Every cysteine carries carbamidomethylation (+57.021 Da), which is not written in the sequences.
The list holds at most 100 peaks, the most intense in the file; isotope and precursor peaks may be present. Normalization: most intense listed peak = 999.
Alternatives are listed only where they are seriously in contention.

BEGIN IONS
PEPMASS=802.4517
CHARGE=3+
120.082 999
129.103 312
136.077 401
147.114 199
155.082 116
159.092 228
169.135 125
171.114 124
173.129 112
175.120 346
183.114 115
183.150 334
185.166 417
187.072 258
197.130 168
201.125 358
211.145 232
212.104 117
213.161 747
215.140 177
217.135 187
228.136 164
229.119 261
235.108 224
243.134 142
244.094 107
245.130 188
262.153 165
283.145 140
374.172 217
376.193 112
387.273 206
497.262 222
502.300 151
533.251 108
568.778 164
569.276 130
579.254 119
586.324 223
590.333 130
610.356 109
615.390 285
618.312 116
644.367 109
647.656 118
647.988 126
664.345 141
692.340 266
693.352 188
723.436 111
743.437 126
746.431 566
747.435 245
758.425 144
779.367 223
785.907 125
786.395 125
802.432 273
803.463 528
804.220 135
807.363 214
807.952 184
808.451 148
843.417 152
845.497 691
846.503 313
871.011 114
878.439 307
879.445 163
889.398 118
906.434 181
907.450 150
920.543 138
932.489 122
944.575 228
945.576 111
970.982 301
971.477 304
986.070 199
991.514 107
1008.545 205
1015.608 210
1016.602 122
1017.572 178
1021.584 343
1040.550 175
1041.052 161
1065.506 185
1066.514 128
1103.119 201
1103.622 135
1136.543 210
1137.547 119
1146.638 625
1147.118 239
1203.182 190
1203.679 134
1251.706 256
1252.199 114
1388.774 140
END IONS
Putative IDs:
  VLIPVAHGTEPFEAVVMIDVLR (99%)
PTMs: none
Elemental formula: C111H181N27O30S
Calculated mass: 2404.3188 Da
Intensity explained: 31%
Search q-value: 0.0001
Neutral mass: 2404.333 Da
Order taken from the database: V1-L2, P4-E10, P11-E13, V20-L21
Peak assignments: 120.082: Imm-F, 213.161: b2, 845.497: y7, 746.431: y6, 185.166: a2, 175.120: y1, 846.503: y7 13C, 615.390: y5, 747.435: y6 13C, 944.575: y8, 374.172: internal-EPF, 1015.608: y9, 387.273: y3, 1203.182: parent 2+, 1017.572: b10, 1040.550: y19 2+, 1041.052: y19 2+ 13C, 502.300: y4, 1388.774: y12, 1203.679: parent 2+ 13C, 945.576: y8 13C

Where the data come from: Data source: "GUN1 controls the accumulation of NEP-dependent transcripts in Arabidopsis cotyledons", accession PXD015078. Source organism: Arabidopsis thaliana. Sample conditions: strain: Col-0; genotype: wild type; material: seedlings (cotyledons); treatment: lincomycin; time: 6 days after sowing; extract: soluble protein fraction. Enzyme: trypsin. Note that the instrument was Q Exactive.